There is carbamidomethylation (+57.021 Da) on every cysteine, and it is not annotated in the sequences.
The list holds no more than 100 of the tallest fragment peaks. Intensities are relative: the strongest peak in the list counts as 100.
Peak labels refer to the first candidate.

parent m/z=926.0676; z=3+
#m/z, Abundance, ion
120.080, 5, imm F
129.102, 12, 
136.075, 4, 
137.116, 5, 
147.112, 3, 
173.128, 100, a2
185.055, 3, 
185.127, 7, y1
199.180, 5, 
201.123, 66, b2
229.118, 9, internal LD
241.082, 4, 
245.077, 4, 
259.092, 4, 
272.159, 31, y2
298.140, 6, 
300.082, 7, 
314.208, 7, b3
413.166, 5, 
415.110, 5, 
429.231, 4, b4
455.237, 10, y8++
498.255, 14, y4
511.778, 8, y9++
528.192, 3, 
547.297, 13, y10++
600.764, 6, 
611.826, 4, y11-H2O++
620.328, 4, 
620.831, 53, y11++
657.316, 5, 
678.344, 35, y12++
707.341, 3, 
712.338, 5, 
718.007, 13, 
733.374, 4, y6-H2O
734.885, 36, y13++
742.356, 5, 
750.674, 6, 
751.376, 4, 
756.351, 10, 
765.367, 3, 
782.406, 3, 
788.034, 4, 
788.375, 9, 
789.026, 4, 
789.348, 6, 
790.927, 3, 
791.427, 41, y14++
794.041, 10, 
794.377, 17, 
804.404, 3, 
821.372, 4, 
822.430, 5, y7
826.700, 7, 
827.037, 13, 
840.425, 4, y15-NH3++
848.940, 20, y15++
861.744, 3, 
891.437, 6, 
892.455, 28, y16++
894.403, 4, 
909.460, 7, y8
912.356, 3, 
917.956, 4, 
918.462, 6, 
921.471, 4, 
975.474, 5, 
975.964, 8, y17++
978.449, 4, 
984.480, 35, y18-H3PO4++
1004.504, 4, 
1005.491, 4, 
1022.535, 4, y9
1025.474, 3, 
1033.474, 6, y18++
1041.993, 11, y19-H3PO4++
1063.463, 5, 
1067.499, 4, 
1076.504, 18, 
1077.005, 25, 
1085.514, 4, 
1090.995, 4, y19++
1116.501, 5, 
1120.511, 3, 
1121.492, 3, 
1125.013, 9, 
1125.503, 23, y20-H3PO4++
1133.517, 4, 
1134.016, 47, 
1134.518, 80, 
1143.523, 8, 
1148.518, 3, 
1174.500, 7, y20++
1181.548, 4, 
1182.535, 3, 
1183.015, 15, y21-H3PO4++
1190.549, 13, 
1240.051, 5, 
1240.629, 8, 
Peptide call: SLLDS[+79.9663]DDS[+79.9663]SDLLDFALSASR[+10.0083]PESR[+10.0083]
Confidence in the match: 80%
Next best: SLLDS[+79.9663]DDSS[+79.9663]DLLDFALSASR[+10.0083]PESR[+10.0083] (20%)
From protein: Transcription factor Gibbin (AHDC1, Q5TGY3)
Position in protein: 842-865

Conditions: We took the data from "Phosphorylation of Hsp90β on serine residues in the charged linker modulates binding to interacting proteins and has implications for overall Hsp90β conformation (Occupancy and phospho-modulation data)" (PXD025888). The specimen is from Homo sapiens. The mass spectrometer used for acquisition was Orbitrap Fusion.